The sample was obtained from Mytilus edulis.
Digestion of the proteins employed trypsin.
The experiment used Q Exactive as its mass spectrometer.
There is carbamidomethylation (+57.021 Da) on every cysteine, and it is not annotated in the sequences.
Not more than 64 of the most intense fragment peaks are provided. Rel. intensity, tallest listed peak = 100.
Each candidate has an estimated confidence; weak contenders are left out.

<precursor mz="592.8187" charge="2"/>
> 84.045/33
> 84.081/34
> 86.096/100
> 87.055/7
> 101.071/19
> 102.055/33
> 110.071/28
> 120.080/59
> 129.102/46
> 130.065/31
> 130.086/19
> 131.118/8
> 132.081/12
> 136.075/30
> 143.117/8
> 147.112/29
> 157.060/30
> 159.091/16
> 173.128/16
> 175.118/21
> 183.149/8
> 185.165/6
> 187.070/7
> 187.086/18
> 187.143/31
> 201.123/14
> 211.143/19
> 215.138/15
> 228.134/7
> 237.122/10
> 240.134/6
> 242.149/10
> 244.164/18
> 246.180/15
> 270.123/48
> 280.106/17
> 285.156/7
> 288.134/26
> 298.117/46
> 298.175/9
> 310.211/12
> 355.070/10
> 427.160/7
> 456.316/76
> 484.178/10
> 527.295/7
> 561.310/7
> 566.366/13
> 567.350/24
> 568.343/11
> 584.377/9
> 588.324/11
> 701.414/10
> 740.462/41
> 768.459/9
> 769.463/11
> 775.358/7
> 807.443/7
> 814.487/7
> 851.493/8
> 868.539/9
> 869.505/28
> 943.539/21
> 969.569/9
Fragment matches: y1 147.112, y2 246.180, y4 456.316, y5 584.377, y7 740.462, y8 869.505, y1-H2O 129.102, y1-NH3 130.086, y5-NH3 567.350, y8-H2O 851.493, b2-H2O 298.117, b3-H2O 427.160, b4-H2O 484.178, a1 102.055, a2 288.134, int. GVQ 285.156, int. PLV 310.211, imm E-H2O 84.045, imm K-NH3 84.081, imm L/I 86.096, imm Q 101.071, imm W 159.091
ID: EWEGVQPLVK, 0.99
PTMs: none | Mass error: -0.7 ppm | Bond coverage: 6 of 9 | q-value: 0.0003 | Protein's organism: Mytilus edulis | Precursor neutral mass: 1183.623 Da